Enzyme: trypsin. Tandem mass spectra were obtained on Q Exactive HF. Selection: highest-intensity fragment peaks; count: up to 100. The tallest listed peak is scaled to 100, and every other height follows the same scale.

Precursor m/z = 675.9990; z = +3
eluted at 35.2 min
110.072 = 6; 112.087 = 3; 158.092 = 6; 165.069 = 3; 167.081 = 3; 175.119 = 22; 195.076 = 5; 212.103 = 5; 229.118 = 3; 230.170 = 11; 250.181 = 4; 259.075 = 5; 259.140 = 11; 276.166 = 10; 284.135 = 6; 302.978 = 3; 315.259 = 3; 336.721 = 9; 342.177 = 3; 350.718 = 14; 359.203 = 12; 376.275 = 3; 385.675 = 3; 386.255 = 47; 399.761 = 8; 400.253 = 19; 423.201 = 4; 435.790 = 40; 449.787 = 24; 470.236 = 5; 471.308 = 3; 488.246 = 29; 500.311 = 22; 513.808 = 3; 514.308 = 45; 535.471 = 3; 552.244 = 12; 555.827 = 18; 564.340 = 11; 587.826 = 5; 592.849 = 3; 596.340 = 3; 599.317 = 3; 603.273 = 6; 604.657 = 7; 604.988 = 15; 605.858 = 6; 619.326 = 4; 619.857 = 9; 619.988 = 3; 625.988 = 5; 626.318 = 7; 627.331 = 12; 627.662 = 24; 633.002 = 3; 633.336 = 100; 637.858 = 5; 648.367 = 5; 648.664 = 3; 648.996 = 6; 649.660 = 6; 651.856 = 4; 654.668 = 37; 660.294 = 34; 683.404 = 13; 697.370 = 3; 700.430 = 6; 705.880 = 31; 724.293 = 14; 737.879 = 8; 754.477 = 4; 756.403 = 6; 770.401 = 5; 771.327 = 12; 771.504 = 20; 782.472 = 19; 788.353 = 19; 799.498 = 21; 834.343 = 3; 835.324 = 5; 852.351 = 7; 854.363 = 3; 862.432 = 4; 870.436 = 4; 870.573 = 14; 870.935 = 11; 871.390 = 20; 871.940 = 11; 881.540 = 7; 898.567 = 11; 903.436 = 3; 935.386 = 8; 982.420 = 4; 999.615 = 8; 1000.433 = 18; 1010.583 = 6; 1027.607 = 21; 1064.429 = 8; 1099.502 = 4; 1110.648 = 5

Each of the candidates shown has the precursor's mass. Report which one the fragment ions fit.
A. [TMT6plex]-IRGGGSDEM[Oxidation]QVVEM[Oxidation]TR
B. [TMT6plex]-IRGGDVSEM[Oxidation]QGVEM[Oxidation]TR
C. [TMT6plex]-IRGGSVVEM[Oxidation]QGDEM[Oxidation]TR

Option C: [TMT6plex]-IRGGSVVEM[Oxidation]QGDEM[Oxidation]TR. Per candidate, the matched b and y ions number 7 for A, 7 for B and 19 for C.

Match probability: 99%
Annotated peaks: 175.119 y1 | 276.166 y2 | 423.201 y3 | 212.103 y3^2 | 552.244 y4 | 724.293 y6 | 852.351 y7 | 250.181 b2^2 | 700.430 b5 | 350.718 b5^2 | 799.498 b6 | 400.253 b6^2 | 898.567 b7 | 449.787 b7^2 | 1027.607 b8 | 514.308 b8^2 | 587.826 b9^2 | 651.856 b10^2 | 737.879 b12^2 | 158.092 y1-NH3 | 259.140 y2-NH3 | 359.203 y3-CH4SO | 488.246 y4-CH4SO | 603.273 y5-CH4SO | 660.294 y6-CH4SO | 788.353 y7-CH4SO | 834.343 y7-H2O | 835.324 y7-NH3 | 935.386 y8-CH4SO | 1064.429 y9-CH4SO | 683.404 b5-NH3 | 782.472 b6-NH3 | 881.540 b7-NH3 | 1010.583 b8-NH3 | 1110.648 b9-CH4SO | 315.259 a1 | 771.504 a6 | 870.573 a7 | 999.615 a8 | 654.668 p-CH4SO^3 | 112.087 imm R-NH3 | 230.170 tag ion